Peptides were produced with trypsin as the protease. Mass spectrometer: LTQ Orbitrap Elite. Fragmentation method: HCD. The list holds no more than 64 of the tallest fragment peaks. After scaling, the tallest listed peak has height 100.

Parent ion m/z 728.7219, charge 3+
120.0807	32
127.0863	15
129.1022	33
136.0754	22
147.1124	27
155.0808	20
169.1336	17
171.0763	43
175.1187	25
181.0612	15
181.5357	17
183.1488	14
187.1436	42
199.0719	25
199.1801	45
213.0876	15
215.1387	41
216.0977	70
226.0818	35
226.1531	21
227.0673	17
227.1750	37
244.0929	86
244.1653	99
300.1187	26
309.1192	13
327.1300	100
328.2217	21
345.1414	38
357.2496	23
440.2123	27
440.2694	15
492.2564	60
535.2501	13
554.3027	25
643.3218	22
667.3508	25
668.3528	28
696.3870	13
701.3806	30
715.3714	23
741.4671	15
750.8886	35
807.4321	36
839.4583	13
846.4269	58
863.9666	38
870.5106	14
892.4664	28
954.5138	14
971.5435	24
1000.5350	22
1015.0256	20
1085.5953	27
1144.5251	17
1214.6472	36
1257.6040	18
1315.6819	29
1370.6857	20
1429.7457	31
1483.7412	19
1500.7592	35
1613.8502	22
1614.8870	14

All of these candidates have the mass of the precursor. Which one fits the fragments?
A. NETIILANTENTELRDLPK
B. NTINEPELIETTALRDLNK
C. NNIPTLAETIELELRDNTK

It's A: NETIILANTENTELRDLPK.

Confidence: high, 99%
Matched peaks: 327.13 -> b3-H2O; 244.17 -> y2; 244.09 -> b2; 216.10 -> a2; 199.18 -> internal II-CO; 187.14 -> internal TI-CO; 215.14 -> internal TI; 863.97 -> y15²⁺; 345.14 -> b3; 227.18 -> internal II; 1214.65 -> y10; 807.43 -> y14²⁺; 226.08 -> b2-H2O; 750.89 -> y13²⁺; 1500.76 -> y13; 129.10 -> y1-H2O; 1429.75 -> y12; 1315.68 -> y11; 440.21 -> b4-H2O; 147.11 -> y1; 1085.60 -> y9; 971.54 -> y8; 715.37 -> y12²⁺; 357.25 -> y3; 1613.85 -> y14; 328.22 -> internal TII; 226.15 -> y2-H2O; 1483.74 -> y13-NH3; 227.07 -> b2-NH3; 741.47 -> y6; 870.51 -> y7; 954.51 -> y8-NH3